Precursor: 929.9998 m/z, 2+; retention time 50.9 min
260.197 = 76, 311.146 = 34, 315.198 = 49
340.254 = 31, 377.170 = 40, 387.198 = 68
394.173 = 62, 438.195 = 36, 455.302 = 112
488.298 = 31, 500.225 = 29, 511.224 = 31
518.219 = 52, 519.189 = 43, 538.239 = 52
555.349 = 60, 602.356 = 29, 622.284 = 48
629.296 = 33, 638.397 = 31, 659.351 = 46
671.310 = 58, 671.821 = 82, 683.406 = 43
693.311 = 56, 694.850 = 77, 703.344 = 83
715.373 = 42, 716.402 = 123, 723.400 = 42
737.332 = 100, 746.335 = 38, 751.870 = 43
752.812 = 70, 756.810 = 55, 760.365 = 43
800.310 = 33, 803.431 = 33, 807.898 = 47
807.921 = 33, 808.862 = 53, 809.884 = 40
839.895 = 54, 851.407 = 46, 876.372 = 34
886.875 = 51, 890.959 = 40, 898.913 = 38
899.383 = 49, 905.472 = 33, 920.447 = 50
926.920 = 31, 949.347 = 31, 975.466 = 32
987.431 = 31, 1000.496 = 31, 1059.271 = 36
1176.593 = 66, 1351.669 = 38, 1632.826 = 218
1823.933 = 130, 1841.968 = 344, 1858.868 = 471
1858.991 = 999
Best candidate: LILNTQGNTTSNNEVLK
Confidence: secure
PTMs: none
Share of listed intensity explained: 40%
Backbone bonds with an ion: 9 of 16
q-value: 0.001
Cleavage: one end was not made by the enzyme
Order taken from the database: G7-T10, N13-V15, L16-K17
Interpreted peaks:
260.197 = 76 "y2", 311.146 = 34 "?", 315.198 = 49 "?"
340.254 = 31 "b3", 377.170 = 40 "?", 387.198 = 68 "?"
394.173 = 62 "?", 438.195 = 36 "?", 455.302 = 112 "?"
488.298 = 31 "?", 500.225 = 29 "?", 511.224 = 31 "?"
518.219 = 52 "?", 519.189 = 43 "?", 538.239 = 52 "?"
555.349 = 60 "b5", 602.356 = 29 "y5", 622.284 = 48 "?"
629.296 = 33 "?", 638.397 = 31 "?", 659.351 = 46 "?"
671.310 = 58 "?", 671.821 = 82 "?", 683.406 = 43 "b6"
693.311 = 56 "?", 694.850 = 77 "y13-NH3 2+", 703.344 = 83 "y13 2+"
715.373 = 42 "?", 716.402 = 123 "y6", 723.400 = 42 "b7-NH3"
737.332 = 100 "?", 746.335 = 38 "?", 751.870 = 43 "y14-NH3 2+"
752.812 = 70 "?", 756.810 = 55 "?", 760.365 = 43 "y14 2+"
800.310 = 33 "?", 803.431 = 33 "y7", 807.898 = 47 "y15-H2O 2+"
807.921 = 33 "?", 808.862 = 53 "?", 809.884 = 40 "?"
839.895 = 54 "?", 851.407 = 46 "?", 876.372 = 34 "?"
886.875 = 51 "?", 890.959 = 40 "?", 898.913 = 38 "?"
899.383 = 49 "?", 905.472 = 33 "?", 920.447 = 50 "?"
926.920 = 31 "?", 949.347 = 31 "?", 975.466 = 32 "?"
987.431 = 31 "?", 1000.496 = 31 "?", 1059.271 = 36 "?"
1176.593 = 66 "y11", 1351.669 = 38 "?", 1632.826 = 218 "y15"
1823.933 = 130 "?", 1841.968 = 344 "?", 1858.868 = 471 "?"
1858.991 = 999 "precursor"

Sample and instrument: Origin (species): Flavobacterium johnsoniae. Sample conditions: medium: CYE medium. Enzyme: trypsin. Measurements were performed with timsTOF Pro as the instrument.